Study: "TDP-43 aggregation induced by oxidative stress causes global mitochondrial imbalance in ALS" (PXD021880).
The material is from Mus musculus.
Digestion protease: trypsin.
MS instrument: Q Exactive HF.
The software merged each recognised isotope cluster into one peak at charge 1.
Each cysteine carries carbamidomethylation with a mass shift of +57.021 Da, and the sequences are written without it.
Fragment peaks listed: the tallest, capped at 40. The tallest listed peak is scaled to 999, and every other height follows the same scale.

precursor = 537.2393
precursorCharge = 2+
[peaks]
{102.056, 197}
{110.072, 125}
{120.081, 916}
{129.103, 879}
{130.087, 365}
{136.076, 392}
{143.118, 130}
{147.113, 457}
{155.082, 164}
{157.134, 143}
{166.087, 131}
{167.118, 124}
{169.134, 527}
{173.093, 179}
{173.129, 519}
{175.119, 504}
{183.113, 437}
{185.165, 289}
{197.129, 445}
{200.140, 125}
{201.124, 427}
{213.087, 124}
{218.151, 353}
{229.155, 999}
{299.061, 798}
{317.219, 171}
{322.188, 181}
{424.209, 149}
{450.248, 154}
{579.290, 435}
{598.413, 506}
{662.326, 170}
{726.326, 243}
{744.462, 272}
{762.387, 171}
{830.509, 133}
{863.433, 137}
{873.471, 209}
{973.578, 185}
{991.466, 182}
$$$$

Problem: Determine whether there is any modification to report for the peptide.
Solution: Affirmative: oxidation on M4.

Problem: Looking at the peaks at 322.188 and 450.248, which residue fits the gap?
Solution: The match is glutamine (Q): gap 128.060, residue mass 128.059.

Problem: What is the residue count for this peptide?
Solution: The peptide is 8 residues long.

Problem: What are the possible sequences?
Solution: EAFM(+15.99)EQFR, 99%

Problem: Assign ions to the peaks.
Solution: 175.12 (y1); 322.19 (y2); 450.25 (y3); 579.29 (y4); 726.33 (y5); 662.33 (y5-CH4SO); 102.06 (a1); 173.09 (a2); 120.08 (imm. F)

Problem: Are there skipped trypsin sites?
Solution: None.

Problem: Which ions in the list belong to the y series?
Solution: y1, y2, y3, y4 and y5.